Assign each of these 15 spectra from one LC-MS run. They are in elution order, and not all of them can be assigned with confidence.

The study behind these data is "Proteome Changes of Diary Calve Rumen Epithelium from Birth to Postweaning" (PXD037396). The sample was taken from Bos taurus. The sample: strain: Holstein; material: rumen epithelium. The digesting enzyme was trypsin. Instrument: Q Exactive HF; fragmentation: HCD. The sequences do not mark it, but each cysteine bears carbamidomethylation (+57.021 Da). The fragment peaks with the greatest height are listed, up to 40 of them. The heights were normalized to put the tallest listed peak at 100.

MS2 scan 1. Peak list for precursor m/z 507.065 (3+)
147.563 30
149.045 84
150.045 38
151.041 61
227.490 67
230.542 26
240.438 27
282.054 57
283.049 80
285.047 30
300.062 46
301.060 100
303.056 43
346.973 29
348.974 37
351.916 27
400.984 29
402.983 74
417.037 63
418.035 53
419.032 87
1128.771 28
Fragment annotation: none made
Ranking: no reliable match

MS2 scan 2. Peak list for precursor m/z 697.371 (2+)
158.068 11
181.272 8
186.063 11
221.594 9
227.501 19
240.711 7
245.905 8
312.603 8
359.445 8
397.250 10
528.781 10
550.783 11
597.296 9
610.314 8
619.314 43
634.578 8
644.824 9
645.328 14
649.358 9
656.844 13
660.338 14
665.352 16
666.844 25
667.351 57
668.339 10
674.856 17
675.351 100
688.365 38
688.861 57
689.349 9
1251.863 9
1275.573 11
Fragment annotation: none made
Ranking: not identified

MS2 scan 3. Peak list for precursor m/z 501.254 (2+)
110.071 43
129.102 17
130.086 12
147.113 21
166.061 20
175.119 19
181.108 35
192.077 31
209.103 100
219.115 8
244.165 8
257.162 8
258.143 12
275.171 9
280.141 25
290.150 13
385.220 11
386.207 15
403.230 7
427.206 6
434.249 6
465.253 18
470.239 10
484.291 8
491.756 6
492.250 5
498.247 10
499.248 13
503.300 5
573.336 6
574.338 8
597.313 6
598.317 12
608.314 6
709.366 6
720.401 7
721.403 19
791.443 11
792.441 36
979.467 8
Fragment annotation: {"147.113": "y1 +K", "608.314": "y6", "709.366": "y7 +T", "129.102": "y1-H2O", "130.086": "y1-NH3"}
Ranking:
  QYTSSSSIK as its M+1 isotope [0.80]
  other [0.20]

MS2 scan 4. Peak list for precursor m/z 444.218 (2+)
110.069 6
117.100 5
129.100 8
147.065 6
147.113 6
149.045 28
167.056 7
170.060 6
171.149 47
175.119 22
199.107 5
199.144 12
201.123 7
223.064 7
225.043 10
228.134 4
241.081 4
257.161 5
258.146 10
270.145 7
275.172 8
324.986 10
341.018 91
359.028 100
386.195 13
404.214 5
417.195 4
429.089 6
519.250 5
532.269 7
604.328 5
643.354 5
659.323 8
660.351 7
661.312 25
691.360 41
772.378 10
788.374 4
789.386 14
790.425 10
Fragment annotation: {"175.119": "y1 +R", "659.323": "y5", "788.374": "y6 +E", "201.123": "a2", "110.069": "immonium H"}
Ranking:
  VEAFEHR [0.45]
  other [0.55]

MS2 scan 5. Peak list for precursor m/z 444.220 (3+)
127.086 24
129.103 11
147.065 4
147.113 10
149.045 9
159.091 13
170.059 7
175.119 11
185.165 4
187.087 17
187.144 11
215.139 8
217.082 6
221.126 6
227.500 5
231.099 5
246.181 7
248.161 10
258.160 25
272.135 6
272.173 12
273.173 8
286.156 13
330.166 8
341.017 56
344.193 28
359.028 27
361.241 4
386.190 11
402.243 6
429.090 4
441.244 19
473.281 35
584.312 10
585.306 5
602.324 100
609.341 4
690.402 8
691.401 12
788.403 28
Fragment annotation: none made
Ranking: no peptide assigned

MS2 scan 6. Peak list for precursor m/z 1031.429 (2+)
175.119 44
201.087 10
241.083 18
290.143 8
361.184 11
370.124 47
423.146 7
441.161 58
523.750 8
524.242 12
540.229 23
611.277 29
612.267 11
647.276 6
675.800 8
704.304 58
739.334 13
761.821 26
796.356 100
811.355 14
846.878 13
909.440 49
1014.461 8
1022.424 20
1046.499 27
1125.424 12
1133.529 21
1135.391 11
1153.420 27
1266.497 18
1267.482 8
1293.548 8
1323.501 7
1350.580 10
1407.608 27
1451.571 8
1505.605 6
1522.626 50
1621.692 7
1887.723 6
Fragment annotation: none made
Ranking: no peptide assigned

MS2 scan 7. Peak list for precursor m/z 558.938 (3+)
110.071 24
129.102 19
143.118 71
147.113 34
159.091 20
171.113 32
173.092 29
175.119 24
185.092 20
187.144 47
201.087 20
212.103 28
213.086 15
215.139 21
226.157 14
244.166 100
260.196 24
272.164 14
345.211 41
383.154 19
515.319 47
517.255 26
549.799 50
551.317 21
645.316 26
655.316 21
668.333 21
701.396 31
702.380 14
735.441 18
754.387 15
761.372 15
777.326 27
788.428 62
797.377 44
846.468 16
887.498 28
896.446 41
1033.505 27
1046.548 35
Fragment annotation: none made
Ranking: unidentified
Some peaks fit a peptide that may have been co-isolated: QTVSWAVTPK, 2+, precursor 558.80. Ions: y1 147.113, y2 244.166, y3 345.211, y5 515.319, y6 701.396, y7 788.428, y8 887.498

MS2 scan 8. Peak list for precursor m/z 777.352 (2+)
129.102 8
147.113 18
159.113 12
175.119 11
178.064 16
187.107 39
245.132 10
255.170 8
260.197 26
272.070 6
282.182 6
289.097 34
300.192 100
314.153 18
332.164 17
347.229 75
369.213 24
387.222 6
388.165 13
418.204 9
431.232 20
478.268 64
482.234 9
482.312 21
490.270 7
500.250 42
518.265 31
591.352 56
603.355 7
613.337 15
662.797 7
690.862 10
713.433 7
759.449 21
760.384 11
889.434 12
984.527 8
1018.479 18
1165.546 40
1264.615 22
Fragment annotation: none made
Ranking: none found

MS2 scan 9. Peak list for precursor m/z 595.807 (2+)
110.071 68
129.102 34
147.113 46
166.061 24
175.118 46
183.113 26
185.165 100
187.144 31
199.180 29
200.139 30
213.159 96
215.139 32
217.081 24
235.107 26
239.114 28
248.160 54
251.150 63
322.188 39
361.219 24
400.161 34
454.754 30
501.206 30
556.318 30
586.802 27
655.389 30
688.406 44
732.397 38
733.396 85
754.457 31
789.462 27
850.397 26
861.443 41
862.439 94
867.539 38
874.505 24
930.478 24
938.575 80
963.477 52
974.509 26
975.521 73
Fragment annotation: {"147.113": "y1 +K", "850.397": "y7", "963.477": "y8 +L", "129.102": "y1-H2O", "200.139": "a2", "586.802": "prec-H2O++"}
Ranking:
  QVLDNLTMEK [0.70]
  other [0.30]

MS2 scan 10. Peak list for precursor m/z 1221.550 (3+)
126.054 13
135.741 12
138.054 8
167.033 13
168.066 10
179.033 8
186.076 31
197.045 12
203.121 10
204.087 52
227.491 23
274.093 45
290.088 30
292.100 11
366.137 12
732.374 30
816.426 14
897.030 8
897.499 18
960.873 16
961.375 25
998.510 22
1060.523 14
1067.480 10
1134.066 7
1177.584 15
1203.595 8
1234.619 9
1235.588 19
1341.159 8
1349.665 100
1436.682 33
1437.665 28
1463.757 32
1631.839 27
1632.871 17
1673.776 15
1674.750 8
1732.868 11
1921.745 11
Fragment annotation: none made
Ranking: unassigned

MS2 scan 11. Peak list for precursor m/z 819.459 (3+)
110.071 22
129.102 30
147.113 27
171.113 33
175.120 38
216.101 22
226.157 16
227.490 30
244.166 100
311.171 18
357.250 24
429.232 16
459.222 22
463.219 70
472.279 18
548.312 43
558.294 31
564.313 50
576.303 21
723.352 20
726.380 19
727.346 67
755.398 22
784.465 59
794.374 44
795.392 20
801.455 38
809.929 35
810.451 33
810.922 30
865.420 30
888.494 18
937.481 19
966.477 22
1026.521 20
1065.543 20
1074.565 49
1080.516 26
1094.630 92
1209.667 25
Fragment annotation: none made
Ranking: no reliable match

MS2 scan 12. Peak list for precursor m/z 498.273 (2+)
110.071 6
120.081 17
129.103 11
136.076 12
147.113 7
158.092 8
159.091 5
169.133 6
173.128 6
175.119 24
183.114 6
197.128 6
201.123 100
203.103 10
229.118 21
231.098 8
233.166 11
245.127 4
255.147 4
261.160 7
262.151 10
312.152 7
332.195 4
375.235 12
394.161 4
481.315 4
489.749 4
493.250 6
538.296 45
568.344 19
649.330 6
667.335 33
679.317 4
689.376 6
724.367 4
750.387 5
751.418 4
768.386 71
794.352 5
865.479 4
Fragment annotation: none made
Ranking: no confident match

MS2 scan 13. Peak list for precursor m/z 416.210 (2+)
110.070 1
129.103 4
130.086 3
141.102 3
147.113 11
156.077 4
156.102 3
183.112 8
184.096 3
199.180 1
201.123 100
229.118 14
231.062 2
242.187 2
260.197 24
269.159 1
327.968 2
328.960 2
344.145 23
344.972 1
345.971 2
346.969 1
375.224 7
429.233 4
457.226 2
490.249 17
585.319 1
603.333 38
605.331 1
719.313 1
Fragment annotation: none made
Ranking: no confident match

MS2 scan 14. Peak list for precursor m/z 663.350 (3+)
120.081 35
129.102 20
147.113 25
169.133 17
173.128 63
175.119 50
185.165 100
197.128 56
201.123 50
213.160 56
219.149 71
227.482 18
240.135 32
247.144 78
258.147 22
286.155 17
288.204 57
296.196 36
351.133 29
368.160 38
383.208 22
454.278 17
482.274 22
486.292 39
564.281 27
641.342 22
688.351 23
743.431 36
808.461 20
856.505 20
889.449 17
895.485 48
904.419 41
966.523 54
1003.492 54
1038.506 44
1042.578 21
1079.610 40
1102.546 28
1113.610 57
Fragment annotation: none made
Ranking: unknown

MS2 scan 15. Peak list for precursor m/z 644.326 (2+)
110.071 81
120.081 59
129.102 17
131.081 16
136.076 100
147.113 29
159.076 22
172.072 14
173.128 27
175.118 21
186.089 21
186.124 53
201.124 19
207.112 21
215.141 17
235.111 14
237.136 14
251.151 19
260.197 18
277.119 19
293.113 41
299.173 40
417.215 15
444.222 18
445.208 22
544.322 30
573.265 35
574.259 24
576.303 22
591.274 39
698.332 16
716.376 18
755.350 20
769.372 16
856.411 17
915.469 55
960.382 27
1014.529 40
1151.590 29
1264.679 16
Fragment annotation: none made
Ranking: none found